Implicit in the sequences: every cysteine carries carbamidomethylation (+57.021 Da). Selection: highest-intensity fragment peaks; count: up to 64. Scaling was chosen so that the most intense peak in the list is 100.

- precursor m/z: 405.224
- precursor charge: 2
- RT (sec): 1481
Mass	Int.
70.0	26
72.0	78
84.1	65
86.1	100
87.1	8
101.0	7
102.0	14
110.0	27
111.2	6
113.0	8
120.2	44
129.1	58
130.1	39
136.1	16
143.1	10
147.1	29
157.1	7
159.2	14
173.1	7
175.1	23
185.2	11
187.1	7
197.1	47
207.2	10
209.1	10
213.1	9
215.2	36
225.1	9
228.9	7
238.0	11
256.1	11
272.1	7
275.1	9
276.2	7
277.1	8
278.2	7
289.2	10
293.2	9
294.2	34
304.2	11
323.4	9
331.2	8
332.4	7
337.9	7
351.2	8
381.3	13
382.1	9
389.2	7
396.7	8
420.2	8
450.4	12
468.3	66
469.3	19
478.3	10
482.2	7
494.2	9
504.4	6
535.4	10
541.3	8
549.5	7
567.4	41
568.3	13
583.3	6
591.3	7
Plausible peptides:
  EIVSSFK	very high, 99%
PTMs: none
Formula: C37H60N8O12
Calculated mass: 808.4331 Da
Share of listed intensity explained: 48%
Backbone bonds with an ion: 5 of 6
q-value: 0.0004
Protein match: Uncharacterized protein (TGME49_231410, A0A125YYF7)
Protein positions: 390-396
Measured neutral mass: 808.433 Da
Assigned peaks: V immonium at 72.0, L/I immonium at 86.1, a1+ at 102.0, F immonium at 120.2, y1-H2O+ at 129.1, y1+ at 147.1, a2+ at 215.2, b2-H2O+ at 225.1, y2-NH3+ at 277.1, y2+ at 294.2, y3+ at 381.3, y4+ at 468.3, y4+ 13C at 469.3, y5+ at 567.4, y5+ 13C at 568.3

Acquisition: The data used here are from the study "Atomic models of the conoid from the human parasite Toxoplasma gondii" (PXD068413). Sample species: Toxoplasma gondii. Digestion protease: trypsin. The mass spectrometer was Orbitrap Eclipse. Fragment tolerance: 0.5 m/z.